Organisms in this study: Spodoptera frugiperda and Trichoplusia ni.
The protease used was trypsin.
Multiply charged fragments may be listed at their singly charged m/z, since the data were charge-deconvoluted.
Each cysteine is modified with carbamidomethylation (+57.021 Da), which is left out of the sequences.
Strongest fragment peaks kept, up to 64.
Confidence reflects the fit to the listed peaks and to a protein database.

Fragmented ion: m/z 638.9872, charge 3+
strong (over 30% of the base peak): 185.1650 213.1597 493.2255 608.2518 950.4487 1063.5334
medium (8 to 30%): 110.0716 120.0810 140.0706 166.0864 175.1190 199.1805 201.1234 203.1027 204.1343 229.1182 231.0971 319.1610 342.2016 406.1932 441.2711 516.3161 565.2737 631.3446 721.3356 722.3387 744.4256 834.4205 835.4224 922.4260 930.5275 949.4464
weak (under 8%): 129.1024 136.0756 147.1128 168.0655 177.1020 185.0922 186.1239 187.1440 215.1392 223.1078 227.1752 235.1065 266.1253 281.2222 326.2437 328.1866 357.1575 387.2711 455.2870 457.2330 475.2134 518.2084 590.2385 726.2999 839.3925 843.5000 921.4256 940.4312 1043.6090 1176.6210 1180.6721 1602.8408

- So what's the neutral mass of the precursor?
  Mass (neutral) 1913.940 Da, computed as (m/z − 1.00728) × 3.

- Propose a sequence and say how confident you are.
  TEEIM[Oxidation]DHISVLDEVLR [0.99]

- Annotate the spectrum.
  175.1190 is y1, 387.2711 is y3, 516.3161 is y4, 631.3446 is y5, 744.4256 is y6, 843.5000 is y7, 930.5275 is y8, 1043.6090 is y9, 1180.6721 is y10, 231.0971 is b2, 493.2255 is b8++, 834.4205 is y14-NH3++, 203.1027 is a2, 328.1866 is int(VLD), 342.2016 is int(EVL), 457.2330 is int(VLDE), 110.0716 is Imm-H

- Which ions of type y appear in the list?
  y1, y3, y4, y5, y6, y7, y8, y9 and y10.

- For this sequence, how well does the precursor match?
  m/z calculated: 638.9874. Resulting error: -0.4 ppm.

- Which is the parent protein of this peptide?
  Dymeclin (LOC118279635, A0A9R0E553, Spodoptera frugiperda), residues 572 to 587 (shared; other genes: 1).

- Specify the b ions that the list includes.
  b2 and b8.